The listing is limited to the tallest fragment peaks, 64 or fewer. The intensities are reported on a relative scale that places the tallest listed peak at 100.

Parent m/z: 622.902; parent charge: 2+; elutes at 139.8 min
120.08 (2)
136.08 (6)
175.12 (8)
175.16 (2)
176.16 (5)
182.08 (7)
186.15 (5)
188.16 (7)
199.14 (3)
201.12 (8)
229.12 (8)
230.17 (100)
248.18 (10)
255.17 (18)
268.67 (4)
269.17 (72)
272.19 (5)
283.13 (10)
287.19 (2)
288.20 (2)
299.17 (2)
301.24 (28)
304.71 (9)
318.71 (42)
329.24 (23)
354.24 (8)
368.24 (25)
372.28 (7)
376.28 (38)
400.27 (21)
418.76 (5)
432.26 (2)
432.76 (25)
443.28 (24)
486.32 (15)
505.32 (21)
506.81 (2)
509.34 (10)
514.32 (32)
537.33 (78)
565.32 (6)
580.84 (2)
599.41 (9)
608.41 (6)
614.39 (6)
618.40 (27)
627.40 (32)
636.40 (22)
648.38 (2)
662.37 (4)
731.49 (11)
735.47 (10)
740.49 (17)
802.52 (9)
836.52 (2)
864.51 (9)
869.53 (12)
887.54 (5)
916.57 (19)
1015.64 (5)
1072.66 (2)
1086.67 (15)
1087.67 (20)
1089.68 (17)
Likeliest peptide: (tmt)-VNAILEK(tmt)
How sure: 99%
Mods: a TMT 6/10/11-plex tag on the N-terminus and a TMT 6/10/11-plex tag on K7
Formula: C51[13C]8H103N11[15N]2O15
Calculated monoisotopic mass: 1243.7906 Da
Bond coverage: 6 of 6
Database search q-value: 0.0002
Observed mass: 1243.789 Da
Residues whose order the peaks leave open: none
Fragment ions: 376.28 y_1, 505.32 y_2, 618.40 y_3, 731.49 y_4, 802.52 y_5, 916.57 y_6, 329.24 b_1, 443.28 b_2, 514.32 b_3, 627.40 b_4, 740.49 b_5, 869.53 b_6, 301.24 a_1, 486.32 a_3, 599.41 a_4, 614.39 parent-NH3^2+, 299.17 int. NAI, 230.17 cleaved tag

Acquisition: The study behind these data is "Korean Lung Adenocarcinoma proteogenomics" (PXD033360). Organism(s): Homo sapiens. Experimental condition: material: lung tissue; clinical group: never-smoker lung adenocarcinoma without EGFR or ALK alteration; extract: tryptic peptides, high-pH reversed-phase fraction, global proteome; fraction: 16. Proteins were subjected to digestion with trypsin. Acquisition: HCD on Q Exactive.